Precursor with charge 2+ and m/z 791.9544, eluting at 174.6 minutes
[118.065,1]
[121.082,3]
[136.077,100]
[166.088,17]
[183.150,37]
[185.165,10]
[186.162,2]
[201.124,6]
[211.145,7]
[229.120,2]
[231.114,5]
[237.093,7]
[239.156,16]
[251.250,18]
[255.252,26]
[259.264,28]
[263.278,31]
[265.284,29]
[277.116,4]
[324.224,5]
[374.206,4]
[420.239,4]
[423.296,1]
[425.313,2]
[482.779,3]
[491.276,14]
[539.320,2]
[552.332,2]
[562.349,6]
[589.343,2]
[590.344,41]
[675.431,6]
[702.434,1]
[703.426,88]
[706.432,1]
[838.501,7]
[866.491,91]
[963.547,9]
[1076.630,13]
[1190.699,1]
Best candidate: (+304.21)-DAVIYPILVEF
Estimated probability: 99%
PTMs: a TMTpro tag on the N-terminus
Theoretical neutral mass: 1581.8979 Da
Precursor error: -2.3 ppm
Bonds covered: 8 of 10
Residues the ladder does not order: L8-E10
Interpreted peaks:
136.077: imm Y
866.491: b5
703.426: b4
590.344: b3
183.150: int. PI-CO
166.088: y1
491.276: b2
1076.630: b7
963.547: b6
211.145: int. PI
838.501: a5
562.349: a3
675.431: a4
324.224: int. PIL
420.239: b1
277.116: y2-H2O
374.206: int. IYP
423.296: int. PILV

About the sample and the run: Source species: Cricetulus griseus. Recorded for this sample: run type: fraction series; strain: CHO-K1 GS; material: cells; extract: tryptic peptides, high pH reversed-phase fraction; fraction: fraction 3. enzyme=trypsin. Acquisition was done on timsTOF Pro.